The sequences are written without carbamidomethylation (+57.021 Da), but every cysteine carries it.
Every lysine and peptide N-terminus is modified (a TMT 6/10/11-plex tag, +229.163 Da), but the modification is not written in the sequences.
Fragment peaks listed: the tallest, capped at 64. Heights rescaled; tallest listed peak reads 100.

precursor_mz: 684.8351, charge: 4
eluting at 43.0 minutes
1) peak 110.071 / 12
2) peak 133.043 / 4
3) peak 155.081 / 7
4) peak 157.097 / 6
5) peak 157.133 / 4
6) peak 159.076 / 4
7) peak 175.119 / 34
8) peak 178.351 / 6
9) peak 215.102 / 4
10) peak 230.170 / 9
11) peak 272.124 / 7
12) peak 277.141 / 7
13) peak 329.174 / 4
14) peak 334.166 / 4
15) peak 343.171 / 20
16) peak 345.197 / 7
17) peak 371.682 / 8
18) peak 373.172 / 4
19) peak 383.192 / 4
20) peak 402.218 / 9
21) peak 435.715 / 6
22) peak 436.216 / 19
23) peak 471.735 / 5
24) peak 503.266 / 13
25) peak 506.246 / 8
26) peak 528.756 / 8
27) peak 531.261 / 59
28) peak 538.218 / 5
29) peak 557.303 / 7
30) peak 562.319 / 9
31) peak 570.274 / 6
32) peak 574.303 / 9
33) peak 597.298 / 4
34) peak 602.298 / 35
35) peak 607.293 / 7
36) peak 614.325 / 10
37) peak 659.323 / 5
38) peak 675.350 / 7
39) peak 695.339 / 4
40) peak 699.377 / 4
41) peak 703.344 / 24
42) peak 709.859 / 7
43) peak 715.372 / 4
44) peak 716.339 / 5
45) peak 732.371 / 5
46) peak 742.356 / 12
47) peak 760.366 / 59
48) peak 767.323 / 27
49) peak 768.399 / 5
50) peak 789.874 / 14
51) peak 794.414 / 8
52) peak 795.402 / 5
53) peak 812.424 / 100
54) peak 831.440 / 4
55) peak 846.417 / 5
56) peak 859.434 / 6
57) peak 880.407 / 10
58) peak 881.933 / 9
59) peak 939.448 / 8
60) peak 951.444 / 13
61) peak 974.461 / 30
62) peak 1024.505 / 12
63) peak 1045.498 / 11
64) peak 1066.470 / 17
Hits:
- DGEATGVDAICTHRPDPTGPGLDR, firm
Mods: only the fixed ones | Theoretical neutral mass: 2735.3136 Da | Error: -0.8 ppm | Explained intensity: 74% | Bond coverage: 17 of 23 | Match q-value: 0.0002 | Protein match: Mucin-16 (MUC16, Q8WXI7) | Location: 13852-13875 | Taxon: Homo sapiens
Matched peaks:
mz,ion
110.071,H immonium
133.043,C(cam) immonium
155.081,int(GP)
157.097,int(GV)
159.076,int(TG)
175.119,y1
215.102,int(VD)
230.170,intact tag
272.124,int(GVD)
345.197,b1
373.172,int(TGVD)
383.192,int(PGLD)
402.218,b2
503.266,a3
506.246,int(HRPD)
531.261,b3
557.303,y5
574.303,a4
597.298,y6-NH3
602.298,b4
614.325,y6
675.350,a5
703.344,b5
709.859,y13++
715.372,y7
732.371,a6
742.356,b6-H2O
760.366,b6
789.874,y14++
794.414,y8-H2O
795.402,y8-NH3
812.424,y8
831.440,a7
846.417,y15++
859.434,b7
881.933,y16++
939.448,y17++
974.461,b8
1024.505,y10
1045.498,b9

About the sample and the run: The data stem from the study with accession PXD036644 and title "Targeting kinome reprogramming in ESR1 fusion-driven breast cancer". Organisms in this study: Homo sapiens and Mus musculus. Conditions of this sample: material: patient-derived xenograft tumor; clinical group: ER-positive breast cancer; fraction: 05. The proteins had been digested by trypsin. The instrument was LTQ Orbitrap, and the fragmentation method was HCD.